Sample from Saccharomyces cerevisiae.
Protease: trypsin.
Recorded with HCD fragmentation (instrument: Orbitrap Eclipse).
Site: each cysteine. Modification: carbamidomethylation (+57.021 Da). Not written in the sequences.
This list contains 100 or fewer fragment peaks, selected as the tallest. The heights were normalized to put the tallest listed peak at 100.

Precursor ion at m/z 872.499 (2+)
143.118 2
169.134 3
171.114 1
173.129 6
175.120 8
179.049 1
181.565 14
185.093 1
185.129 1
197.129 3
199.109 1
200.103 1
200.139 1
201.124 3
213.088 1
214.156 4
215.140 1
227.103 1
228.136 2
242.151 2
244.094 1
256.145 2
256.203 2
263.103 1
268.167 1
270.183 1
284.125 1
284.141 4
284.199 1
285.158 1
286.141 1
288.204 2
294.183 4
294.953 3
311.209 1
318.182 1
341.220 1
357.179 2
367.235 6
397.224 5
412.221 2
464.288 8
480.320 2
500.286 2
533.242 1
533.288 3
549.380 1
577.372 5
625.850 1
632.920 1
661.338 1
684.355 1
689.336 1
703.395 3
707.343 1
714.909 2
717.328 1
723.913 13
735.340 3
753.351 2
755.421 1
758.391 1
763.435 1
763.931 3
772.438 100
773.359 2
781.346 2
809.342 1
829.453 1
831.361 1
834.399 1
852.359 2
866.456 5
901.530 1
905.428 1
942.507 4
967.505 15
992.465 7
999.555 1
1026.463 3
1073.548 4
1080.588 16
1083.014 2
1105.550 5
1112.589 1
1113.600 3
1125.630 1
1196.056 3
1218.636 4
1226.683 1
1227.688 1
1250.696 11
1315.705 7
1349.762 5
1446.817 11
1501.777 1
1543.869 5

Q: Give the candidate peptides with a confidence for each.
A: {"SIPPVK[Acetyl]LTYK[Acetyl]NMLR": 0.90}

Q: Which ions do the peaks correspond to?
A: 175.120 y1+; 288.204 y2+; 533.288 y4+; 703.395 y5+; 866.456 y6+; 967.505 y7+; 1080.588 y8+; 1250.696 y9+; 625.850 y9++; 1349.762 y10+; 1446.817 y11+; 723.913 y11++; 1543.869 y12+; 772.438 y12++; 201.124 b2+; 714.909 y11-H2O++; 763.435 y12-H2O++; 763.931 y12-NH3++; 173.129 a2+; 270.183 a3+; 169.134 int. PV-CO; 197.129 int. PV; 215.140 int. LT; 256.203 int. K[Acetyl]L-CO; 284.199 int. K[Acetyl]L; 285.158 int. K[Acetyl]N; 294.183 int. PPV; 367.235 int. PVK[Acetyl]; 464.288 int. PPVK[Acetyl]; 480.320 int. PVK[Acetyl]L; 577.372 int. PPVK[Acetyl]L; 143.118 K(ac) immonium